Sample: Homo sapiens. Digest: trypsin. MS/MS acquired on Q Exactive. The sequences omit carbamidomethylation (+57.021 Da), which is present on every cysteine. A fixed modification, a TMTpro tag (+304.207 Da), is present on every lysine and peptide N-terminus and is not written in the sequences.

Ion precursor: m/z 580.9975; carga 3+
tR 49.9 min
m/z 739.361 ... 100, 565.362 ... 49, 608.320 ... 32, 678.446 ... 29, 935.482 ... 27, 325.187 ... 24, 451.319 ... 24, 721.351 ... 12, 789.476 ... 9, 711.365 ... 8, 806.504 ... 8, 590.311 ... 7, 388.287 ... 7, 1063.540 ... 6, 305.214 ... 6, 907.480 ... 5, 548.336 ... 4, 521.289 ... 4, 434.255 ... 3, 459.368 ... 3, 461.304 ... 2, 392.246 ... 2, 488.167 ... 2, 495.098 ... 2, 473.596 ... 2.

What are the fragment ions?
[(451.319, "y1"), (565.362, "y2"), (678.446, "y3"), (806.504, "y4"), (392.246, "b1"), (521.289, "b2"), (608.320, "b3"), (739.361, "b4"), (935.482, "b6"), (1063.540, "b7"), (548.336, "y2-NH3"), (789.476, "y4-NH3"), (590.311, "b3-H2O"), (721.351, "b4-H2O"), (711.365, "a4"), (325.187, "int PVQ"), (305.214, "intact tag")]

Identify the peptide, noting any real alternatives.
SESMPVQLNK
Conf.: secure

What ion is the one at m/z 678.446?
m/z 678.446: y3, the last 3 residues (LNK), charge 1+.

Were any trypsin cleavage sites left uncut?
No, none.

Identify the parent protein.
TBC1 domain family member 5 (TBC1D5, Q92609), residues 520 to 529.

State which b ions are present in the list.
b1, b2, b3, b4, b6 and b7.